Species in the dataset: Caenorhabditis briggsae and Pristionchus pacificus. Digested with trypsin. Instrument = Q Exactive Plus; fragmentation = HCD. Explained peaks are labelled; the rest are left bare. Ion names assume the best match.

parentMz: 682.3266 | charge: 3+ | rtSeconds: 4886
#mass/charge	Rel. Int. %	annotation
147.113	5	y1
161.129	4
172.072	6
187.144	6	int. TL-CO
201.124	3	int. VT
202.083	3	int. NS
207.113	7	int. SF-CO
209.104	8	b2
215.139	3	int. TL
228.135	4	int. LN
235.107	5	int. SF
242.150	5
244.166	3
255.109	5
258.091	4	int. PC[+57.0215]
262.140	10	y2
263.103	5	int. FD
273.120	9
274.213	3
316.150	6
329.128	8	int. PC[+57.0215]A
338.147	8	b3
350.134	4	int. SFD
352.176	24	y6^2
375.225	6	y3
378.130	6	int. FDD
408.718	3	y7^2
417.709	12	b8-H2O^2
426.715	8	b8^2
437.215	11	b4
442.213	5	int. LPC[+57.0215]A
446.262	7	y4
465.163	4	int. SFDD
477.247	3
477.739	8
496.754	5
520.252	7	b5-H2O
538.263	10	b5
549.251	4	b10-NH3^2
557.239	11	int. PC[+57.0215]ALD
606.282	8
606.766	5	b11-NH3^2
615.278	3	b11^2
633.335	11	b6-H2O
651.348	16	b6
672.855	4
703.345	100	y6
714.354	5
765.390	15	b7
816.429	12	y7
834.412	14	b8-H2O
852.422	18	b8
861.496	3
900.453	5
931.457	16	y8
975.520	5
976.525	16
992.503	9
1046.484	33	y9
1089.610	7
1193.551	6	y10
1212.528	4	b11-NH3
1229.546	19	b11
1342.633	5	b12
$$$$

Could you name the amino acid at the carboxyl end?
Lysine, i.e. K.

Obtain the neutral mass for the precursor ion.
Neutral mass: 2043.958 Da; formula: (m/z − 1.00728) × 3.

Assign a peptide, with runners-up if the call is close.
AHEVTLNSFDDLPC[+57.0215]ALDK
Confidence in the match: confident, 99%

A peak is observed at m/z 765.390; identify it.
The peak at m/z 765.390 is b7: the first 7 residues (AHEVTLN), charge 1+.